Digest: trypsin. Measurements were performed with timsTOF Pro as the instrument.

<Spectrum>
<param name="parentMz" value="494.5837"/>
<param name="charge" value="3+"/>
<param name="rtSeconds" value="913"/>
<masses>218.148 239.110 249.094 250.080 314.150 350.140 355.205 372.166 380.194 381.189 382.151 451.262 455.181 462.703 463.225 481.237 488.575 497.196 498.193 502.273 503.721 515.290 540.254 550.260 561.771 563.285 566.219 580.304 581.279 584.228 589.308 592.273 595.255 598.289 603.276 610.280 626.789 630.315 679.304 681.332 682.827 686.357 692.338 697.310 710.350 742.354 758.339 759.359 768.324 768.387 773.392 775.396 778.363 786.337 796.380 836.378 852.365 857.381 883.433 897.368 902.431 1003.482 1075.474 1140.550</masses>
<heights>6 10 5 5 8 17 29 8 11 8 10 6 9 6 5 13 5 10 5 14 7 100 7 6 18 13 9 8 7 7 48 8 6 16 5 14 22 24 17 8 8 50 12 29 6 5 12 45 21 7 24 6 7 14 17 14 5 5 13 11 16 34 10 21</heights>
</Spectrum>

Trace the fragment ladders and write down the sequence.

In neutral form, the 3+ precursor at m/z 494.5837 has a mass of 1480.729 Da.

The y-ion series, read from the C-terminus, with a start of 19.018 (water plus a proton):
y2 218.148: +199.130 = a gap that fits A + K (order open)
y3 355.205: +137.057 = H
y4 502.273: +147.068 = F
y5 589.308: +87.035 = S
y6 686.357: +97.049 = P
y7 773.392: +87.035 = S
y8 902.431: +129.039 = E
y9 1003.482: +101.051 = T
y10 1140.550: +137.068 = H
Last y ion to MH+: 341.19 = a stretch of undetermined residues

Take a proton (1.007) as the start and read the b series from the N-terminus:
b? 580.304: +579.297 = a stretch of undetermined residues
b? 796.380: +216.076 = a gap that fits D + T, or E + S (order open)

Combined: [gap 341.19]HTESPSFH[gap 199.130]. These steps give only the mass of each gap.

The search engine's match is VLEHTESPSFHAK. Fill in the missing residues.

341.19 = VLE (calculated 341.195)
199.130 = AK (calculated 199.132)
The peptide's calculated mass is 1480.731 Da.

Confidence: 99%
Ion assignments: 218.15 = y2, 355.21 = y3, 372.17 = internal SFH, 481.24 = internal LEHT, 488.58 = p-H2O^3, 497.20 = internal EHTE, 502.27 = y4, 540.25 = internal PSFHA, 561.77 = y10-H2O^2, 580.30 = b5, 589.31 = y5, 626.79 = y11-NH3^2, 682.83 = y12-H2O^2, 686.36 = y6, 768.39 = a7, 773.39 = y7, 778.36 = b7-H2O, 796.38 = b7, 902.43 = y8, 1003.48 = y9, 1140.55 = y10